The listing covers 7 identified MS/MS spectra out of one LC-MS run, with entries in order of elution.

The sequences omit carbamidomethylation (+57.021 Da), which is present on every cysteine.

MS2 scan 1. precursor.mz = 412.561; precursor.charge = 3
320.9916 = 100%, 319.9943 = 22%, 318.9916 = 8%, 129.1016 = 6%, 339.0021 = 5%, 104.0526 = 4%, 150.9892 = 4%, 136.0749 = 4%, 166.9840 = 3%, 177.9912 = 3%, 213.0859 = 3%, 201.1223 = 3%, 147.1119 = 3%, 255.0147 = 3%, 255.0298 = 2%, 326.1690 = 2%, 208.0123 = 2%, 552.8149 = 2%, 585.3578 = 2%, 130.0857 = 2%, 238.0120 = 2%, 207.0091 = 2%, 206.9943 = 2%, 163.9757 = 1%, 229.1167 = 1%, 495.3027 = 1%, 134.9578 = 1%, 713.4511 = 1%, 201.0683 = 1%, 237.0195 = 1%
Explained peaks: 147.11 is y1 +K, 585.36 is y5, 713.45 is y6 +K, 495.30 is y8^2 +LY, 552.81 is y9^2 +D, 129.10 is y1-H2O, 130.09 is y1-NH3, 104.05 is imm M, 136.07 is imm Y
Best hit: MDLYKPDLIK, probable, 90%
Modifications: none
Theoretical neutral mass: 1234.6631 Da
Bond coverage: 5 of 9
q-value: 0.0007
Residues the ladder does not order: L3-Y4, P6-I9

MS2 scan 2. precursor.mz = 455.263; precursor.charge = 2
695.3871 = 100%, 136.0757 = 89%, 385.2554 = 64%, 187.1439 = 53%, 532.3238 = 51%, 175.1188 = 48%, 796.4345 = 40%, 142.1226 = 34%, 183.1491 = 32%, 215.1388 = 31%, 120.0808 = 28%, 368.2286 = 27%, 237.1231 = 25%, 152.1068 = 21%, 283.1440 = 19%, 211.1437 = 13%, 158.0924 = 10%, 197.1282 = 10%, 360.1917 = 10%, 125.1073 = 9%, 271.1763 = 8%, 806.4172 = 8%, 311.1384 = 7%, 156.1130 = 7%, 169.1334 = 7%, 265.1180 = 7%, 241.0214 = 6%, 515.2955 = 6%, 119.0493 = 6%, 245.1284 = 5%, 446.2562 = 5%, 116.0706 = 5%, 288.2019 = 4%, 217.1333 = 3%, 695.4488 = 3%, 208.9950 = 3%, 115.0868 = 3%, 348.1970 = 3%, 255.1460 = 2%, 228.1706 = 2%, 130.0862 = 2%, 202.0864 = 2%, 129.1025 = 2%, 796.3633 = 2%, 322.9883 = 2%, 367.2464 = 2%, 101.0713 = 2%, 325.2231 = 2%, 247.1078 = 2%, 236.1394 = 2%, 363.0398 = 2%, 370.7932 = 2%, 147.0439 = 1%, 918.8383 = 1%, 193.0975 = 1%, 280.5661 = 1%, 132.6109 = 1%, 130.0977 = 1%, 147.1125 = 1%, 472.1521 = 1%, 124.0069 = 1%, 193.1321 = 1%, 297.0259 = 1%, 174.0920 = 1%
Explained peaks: 175.12 is y1 +R, 288.20 is y2 +I, 385.26 is y3 +P, 532.32 is y4 +F, 695.39 is y5 +Y, 348.20 is y5^2, 796.43 is y6 +T, 215.14 is b2 +LT, 158.09 is y1-NH3, 271.18 is y2-NH3, 367.25 is y3-H2O, 368.23 is y3-NH3, 515.30 is y4-NH3, 197.13 is b2-H2O, 360.19 is b3-H2O, 187.14 is a2, 446.26 is prec-H2O^2, 183.15 is int. PI-CO, 211.14 is int. PI, 217.13 is int. FP-CO, 237.12 is int. TY-CO, 245.13 is int. FP, 247.11 is int. TY-H2O, 265.12 is int. TY, 283.14 is int. YF-CO, 311.14 is int. YF, 120.08 is imm F, 136.08 is imm Y
Best hit: LTYFPIR, secure, 99%
Modifications: none
Theoretical neutral mass: 908.5120 Da
Bond coverage: 6 of 6
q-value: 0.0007
Residues the ladder does not order: none

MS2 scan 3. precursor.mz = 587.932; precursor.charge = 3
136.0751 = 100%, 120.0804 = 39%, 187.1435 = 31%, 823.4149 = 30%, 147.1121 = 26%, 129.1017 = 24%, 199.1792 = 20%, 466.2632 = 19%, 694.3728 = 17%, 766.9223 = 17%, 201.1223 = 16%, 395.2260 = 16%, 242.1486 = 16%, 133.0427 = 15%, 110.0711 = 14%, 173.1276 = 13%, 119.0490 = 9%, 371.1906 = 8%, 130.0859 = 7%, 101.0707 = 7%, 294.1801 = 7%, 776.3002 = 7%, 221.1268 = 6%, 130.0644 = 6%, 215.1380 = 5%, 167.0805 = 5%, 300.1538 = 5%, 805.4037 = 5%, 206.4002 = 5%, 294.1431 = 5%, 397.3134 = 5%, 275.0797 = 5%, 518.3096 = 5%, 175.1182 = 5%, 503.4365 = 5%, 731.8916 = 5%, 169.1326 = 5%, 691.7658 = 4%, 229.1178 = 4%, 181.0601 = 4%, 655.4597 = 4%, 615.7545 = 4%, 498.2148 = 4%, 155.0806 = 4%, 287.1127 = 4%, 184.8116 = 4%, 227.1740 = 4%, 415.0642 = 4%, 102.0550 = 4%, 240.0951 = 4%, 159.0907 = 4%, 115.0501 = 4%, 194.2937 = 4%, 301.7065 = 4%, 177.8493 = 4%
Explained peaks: 147.11 is y1 +K, 294.18 is y2 +F, 395.23 is y3 +T, 466.26 is y4 +A, 694.37 is y6 +DL, 823.41 is y7 +E, 242.15 is b2 +LQ, 371.19 is b3 +E, 776.30 is b6 +MNC, 129.10 is y1-H2O, 130.09 is y1-NH3, 805.40 is y7-H2O, 201.12 is int. DL-CO, 229.12 is int. DL, 275.08 is int. NC, 300.15 is int. DLA, 101.07 is imm Q, 102.06 is imm E, 120.08 is imm F, 133.04 is imm C(cam), 136.08 is imm Y
Best hit: LQEMNCYEDLATFK, secure, 99%
Modifications: only the fixed ones
Theoretical neutral mass: 1760.7750 Da
Bond coverage: 9 of 13
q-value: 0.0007
Residues the ladder does not order: L1-Q2, M4-C6, D9-L10

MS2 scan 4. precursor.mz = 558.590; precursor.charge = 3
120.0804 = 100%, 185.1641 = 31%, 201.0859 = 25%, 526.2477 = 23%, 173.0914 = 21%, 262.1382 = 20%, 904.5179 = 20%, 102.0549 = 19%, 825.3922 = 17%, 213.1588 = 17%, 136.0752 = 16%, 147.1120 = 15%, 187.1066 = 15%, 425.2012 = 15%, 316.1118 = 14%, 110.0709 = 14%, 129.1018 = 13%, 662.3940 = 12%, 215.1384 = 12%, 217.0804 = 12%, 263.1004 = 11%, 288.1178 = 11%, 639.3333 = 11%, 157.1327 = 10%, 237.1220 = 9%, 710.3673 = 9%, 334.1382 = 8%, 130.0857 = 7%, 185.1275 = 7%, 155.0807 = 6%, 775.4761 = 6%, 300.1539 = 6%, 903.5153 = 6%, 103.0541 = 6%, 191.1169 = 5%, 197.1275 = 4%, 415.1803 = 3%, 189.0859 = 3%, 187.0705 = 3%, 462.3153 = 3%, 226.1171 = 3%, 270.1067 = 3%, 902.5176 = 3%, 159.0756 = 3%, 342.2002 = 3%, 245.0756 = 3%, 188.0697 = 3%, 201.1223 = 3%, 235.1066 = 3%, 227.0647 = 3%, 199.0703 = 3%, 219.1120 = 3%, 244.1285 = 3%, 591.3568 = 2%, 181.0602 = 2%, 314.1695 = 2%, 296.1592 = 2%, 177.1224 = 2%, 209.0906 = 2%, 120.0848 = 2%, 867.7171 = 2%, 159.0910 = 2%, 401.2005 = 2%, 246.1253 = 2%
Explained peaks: 147.11 is y1 +K, 262.14 is y2 +D, 425.20 is y3 +Y, 526.25 is y4 +T, 639.33 is y5 +I, 710.37 is y6 +A, 825.39 is y7 +D, 201.09 is b2 +AE, 316.11 is b3 +D, 415.18 is b4 +V, 129.10 is y1-H2O, 130.09 is y1-NH3, 244.13 is y2-H2O, 173.09 is a2, 288.12 is a3, 157.13 is int. AI-CO, 159.08 is int. DA-CO, 185.13 is int. AI, 187.07 is int. DA, 187.11 is int. VS, 189.09 is int. SE-CO, 191.12 is int. AF-CO, 197.13 is int. IT-H2O, 199.07 is int. SE-H2O, 215.14 is int. IT, 217.08 is int. SE, 219.11 is int. AF, 227.06 is int. ED-H2O, 235.11 is int. FD-CO, 245.08 is int. ED, 263.10 is int. FD, 300.15 is int. DAI, 334.14 is int. AFD, 401.20 is int. DAIT, 102.05 is imm E, 120.08 is imm F, 136.08 is imm Y
Best hit: AEDVSEAFDAITYDK, secure, 99%
Modifications: none
Theoretical neutral mass: 1672.7468 Da
Bond coverage: 10 of 14
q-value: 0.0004
Residues the ladder does not order: A1-E2, S5-F8

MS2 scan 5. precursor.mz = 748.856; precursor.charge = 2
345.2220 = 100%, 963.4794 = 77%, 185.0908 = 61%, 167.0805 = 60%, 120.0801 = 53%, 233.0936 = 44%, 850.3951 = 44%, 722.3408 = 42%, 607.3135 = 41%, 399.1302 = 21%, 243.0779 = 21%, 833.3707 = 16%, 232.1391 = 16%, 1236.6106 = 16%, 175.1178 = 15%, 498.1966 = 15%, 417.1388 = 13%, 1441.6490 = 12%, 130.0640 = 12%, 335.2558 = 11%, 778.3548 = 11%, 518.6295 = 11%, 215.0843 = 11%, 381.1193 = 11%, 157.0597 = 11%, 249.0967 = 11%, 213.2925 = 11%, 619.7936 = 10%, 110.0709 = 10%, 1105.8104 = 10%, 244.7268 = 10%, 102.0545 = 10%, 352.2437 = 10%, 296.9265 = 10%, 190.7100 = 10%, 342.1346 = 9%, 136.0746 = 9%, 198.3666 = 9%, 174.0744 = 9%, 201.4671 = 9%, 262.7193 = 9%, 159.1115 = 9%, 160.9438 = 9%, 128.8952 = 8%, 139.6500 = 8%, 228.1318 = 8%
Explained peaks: 175.12 is y1 +R, 232.14 is y2 +G, 345.22 is y3 +L, 607.31 is y5 +FD, 722.34 is y6 +D, 850.40 is y7 +Q, 963.48 is y8 +L, 1236.61 is y11 +SSV, 833.37 is y7-NH3, 243.08 is b2-H2O, 417.14 is b4-H2O, 102.05 is a1, 233.09 is a2, 120.08 is imm F
Best hit: EMSSVLQDFDLGR, secure, 99%
Modifications: none
Theoretical neutral mass: 1495.6977 Da
Bond coverage: 8 of 12
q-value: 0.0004
Residues the ladder does not order: E1-M2, S3-V5, F9-D10

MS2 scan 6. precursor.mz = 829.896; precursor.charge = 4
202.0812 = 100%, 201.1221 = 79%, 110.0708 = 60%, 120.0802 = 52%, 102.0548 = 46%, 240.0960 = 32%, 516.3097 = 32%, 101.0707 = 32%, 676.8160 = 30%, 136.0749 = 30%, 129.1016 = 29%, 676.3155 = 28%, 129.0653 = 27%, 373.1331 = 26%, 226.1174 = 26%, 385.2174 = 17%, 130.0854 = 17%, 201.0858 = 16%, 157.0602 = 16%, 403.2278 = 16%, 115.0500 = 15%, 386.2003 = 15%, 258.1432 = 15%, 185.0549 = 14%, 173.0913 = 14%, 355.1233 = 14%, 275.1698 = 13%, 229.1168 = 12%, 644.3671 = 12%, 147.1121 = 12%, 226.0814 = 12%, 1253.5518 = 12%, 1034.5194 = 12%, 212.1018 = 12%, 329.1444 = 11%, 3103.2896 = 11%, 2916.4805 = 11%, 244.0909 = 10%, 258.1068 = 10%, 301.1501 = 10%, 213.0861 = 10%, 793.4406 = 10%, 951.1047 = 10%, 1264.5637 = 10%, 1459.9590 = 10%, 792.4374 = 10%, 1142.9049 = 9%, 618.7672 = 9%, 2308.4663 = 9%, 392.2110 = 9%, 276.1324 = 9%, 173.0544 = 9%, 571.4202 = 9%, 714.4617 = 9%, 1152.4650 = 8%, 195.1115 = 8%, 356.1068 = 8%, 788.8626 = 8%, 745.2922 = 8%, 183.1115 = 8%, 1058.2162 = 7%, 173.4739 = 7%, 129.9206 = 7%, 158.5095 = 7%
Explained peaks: 147.11 is y1 +K, 275.17 is y2 +Q, 403.23 is y3 +Q, 516.31 is y4 +L, 644.37 is y5 +Q, 1034.52 is y8 +NEF, 202.08 is b2 +SN, 301.15 is b3 +V, 129.10 is y1-H2O, 130.09 is y1-NH3, 258.14 is y2-NH3, 385.22 is y3-H2O, 386.20 is y3-NH3, 185.05 is b2-NH3, 676.32 is b13-H2O^2, 173.09 is int. AT, 183.11 is int. TV-H2O, 201.09 is int. AE, 201.12 is int. TV, 213.09 is int. PD, 226.08 is int. EN-H2O, 229.12 is int. DL, 240.10 is int. EQ-H2O, 244.09 is int. EN, 258.11 is int. EQ, 276.13 is int. FQ, 329.14 is int. NVD, 355.12 is int. QED-H2O, 373.13 is int. QED, 101.07 is imm Q, 102.05 is imm E, 110.07 is imm H, 120.08 is imm F, 136.07 is imm Y, 676.82 is b13-H2O^2 M+1
Best hit: SNVDYAHPDVATVVAEQEDLENEFQLQQK, probable, 90%
Modifications: none
Theoretical neutral mass: 3315.5531 Da
Bond coverage: 8 of 28
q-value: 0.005
Residues the ladder does not order: S1-N2, D4-E21, N22-F24

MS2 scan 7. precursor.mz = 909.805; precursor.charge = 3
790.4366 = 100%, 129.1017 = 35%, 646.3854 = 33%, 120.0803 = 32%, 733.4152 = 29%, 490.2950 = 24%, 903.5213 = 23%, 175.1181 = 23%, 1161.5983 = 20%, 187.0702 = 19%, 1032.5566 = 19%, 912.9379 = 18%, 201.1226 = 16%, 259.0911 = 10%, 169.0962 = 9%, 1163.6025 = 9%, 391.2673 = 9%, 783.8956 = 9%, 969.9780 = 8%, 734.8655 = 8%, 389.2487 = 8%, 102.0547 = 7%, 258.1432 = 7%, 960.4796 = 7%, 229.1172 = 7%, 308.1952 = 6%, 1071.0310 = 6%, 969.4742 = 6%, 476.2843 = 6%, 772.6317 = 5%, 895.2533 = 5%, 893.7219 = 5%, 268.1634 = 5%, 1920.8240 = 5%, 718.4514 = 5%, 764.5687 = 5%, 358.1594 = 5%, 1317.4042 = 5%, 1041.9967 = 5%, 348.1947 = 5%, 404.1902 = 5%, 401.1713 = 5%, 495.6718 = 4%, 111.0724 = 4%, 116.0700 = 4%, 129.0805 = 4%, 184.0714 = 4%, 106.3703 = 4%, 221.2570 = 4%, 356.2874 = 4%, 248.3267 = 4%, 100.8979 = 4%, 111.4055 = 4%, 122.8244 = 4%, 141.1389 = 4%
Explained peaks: 175.12 is y1 +R, 389.25 is y3 +TL, 490.30 is y4 +T, 646.39 is y6 +GV, 733.42 is y7 +S, 790.44 is y8 +G, 903.52 is y9 +I, 1032.56 is y10 +E, 1161.60 is y11 +E, 783.90 is b16^2, 912.94 is b18^2 +EE, 969.47 is b19^2 +I, 960.48 is b19-H2O^2, 169.10 is int. PA, 187.07 is int. EG, 201.12 is int. VT, 229.12 is int. EV, 258.14 is int. IGS, 259.09 is int. EE, 268.16 is int. PAV, 308.20 is int. PPL, 358.16 is int. EVE, 476.28 is int. PPLPA, 102.05 is imm E, 120.08 is imm F, 969.98 is b19^2 M+1
Best hit: KPPLPAVGGMEGFGEVEEIGSGVTTLR, probable, 90%
Modifications: none
Theoretical neutral mass: 2726.3949 Da
Bond coverage: 9 of 26
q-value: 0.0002
Residues the ladder does not order: K1-V16, G22-V23, T25-L26

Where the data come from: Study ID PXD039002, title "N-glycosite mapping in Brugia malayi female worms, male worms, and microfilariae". Organism(s): Brugia malayi. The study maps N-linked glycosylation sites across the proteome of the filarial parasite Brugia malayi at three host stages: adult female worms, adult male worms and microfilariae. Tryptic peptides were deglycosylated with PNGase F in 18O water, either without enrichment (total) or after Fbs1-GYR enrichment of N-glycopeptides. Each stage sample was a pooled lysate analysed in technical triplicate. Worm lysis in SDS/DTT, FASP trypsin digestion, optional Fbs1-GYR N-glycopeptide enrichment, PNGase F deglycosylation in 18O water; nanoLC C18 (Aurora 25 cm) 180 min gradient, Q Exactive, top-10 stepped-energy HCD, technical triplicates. The sample: material: whole worms; time: adult female; treatment: PNGase F deglycosylation in 18O water; extract: total tryptic peptides (no enrichment). Proteolytic enzyme: trypsin. Acquisition details: instrument Q Exactive, fragmentation HCD.